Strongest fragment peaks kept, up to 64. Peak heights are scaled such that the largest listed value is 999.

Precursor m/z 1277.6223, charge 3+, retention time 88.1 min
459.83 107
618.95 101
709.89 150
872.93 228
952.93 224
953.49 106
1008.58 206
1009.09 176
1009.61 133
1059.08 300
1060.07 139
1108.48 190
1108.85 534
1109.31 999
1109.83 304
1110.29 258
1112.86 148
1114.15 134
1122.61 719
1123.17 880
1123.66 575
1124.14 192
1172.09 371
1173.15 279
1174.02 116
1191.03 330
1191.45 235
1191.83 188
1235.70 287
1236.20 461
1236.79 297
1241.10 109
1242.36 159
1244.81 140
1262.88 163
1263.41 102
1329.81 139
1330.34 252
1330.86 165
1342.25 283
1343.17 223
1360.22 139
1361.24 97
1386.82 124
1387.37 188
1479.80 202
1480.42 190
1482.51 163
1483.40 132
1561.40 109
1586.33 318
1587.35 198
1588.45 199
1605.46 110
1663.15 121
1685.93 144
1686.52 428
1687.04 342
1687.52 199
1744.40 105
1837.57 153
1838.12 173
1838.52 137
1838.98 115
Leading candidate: (tmt)-N(deam)DYSYWLSTPEPMPMSMAPITGENIRPFISR (confidence 75%)
Neutral mass: 3829.845 Da
Peak annotations:
459.83 107 b2
618.95 101 y5
709.89 150 b4
872.93 228 b5
952.93 224 none
953.49 106 none
1008.58 206 y18++
1009.09 176 none
1009.61 133 none
1059.08 300 b6
1060.07 139 b6 13C
1108.48 190 none
1108.85 534 none
1109.31 999 none
1109.83 304 none
1110.29 258 none
1112.86 148 none
1114.15 134 none
1122.61 719 none
1123.17 880 y20++
1123.66 575 none
1124.14 192 none
1172.09 371 b7
1173.15 279 b7 13C
1174.02 116 none
1191.03 330 none
1191.45 235 none
1191.83 188 none
1235.70 287 none
1236.20 461 y22++
1236.79 297 none
1241.10 109 none
1242.36 159 none
1244.81 140 none
1262.88 163 none
1263.41 102 none
1329.81 139 none
1330.34 252 y24++
1330.86 165 none
1342.25 283 b9-H2O
1343.17 223 b9-H2O 13C
1360.22 139 b9
1361.24 97 b9 13C
1386.82 124 y25++
1387.37 188 none
1479.80 202 y26++
1480.42 190 none
1482.51 163 y13-NH3
1483.40 132 y13-NH3 13C
1561.40 109 y27++
1586.33 318 b11
1587.35 198 b11 13C
1588.45 199 none
1605.46 110 none
1663.15 121 none
1685.93 144 none
1686.52 428 y29++
1687.04 342 none
1687.52 199 none
1744.40 105 none
1837.57 153 none
1838.12 173 none
1838.52 137 none
1838.98 115 none

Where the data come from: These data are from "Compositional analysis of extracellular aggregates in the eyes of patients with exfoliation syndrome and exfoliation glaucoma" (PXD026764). The sample is from Homo sapiens. The sample: material: lens capsule; fraction: 29% acetonitrile elution step. Proteins were proteolysed with trypsin. Tandem mass spectra were obtained on Orbitrap Fusion by means of CID fragmentation. Fragment tolerance: 0.5 m/z.